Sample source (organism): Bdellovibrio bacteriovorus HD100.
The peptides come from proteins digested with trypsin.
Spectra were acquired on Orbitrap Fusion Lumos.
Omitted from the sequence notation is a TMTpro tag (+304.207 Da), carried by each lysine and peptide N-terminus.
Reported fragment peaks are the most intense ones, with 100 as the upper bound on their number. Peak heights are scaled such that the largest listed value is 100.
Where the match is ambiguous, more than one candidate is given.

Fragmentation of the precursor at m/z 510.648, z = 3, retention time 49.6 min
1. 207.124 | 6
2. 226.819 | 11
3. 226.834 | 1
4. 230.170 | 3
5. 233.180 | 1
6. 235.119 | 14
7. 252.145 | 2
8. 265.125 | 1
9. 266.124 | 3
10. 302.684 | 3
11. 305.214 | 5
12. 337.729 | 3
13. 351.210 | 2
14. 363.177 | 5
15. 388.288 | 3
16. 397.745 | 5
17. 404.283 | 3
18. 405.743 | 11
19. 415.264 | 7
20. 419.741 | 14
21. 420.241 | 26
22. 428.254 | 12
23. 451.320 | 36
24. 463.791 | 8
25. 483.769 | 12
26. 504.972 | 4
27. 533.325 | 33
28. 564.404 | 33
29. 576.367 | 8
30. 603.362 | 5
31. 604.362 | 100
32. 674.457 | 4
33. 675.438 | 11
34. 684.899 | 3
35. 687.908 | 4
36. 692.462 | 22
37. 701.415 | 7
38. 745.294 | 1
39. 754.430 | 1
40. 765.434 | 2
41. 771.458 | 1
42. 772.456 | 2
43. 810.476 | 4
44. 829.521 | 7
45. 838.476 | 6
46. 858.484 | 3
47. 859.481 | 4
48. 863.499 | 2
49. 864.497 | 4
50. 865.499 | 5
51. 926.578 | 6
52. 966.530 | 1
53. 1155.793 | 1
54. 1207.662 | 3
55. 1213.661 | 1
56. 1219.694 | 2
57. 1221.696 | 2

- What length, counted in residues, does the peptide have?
  8 residues long.

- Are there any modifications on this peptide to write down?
  No, there is none to report.

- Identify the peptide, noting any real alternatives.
  DLAPHQLK (prob. 0.99)

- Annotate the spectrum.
  604.362 b3, 451.320 y1, 564.404 y2, 533.325 b2, 420.241 b1, 692.462 y3, 419.741 b5++, 235.119 int(PH), 483.769 b6++, 675.438 y3-NH3, 463.791 y5++, 576.367 a3, 829.521 y4, 415.264 y4++, 701.415 b4, 926.578 y5, 207.124 int(PH-CO), 838.476 b5, 363.177 int(PHQ), 305.214 whole tag, 810.476 a5, 504.972 precursor-NH3+++, 266.124 int(HQ), 966.530 b6

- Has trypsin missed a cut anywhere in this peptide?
  No site was missed.

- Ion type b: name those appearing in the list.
  b1, b2, b3, b4, b5 and b6.

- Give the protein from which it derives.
  Inorganic pyrophosphatase (ppa, A0A1Z3NBQ6), residues 124 to 131.

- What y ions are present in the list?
  y1, y2, y3, y4 and y5.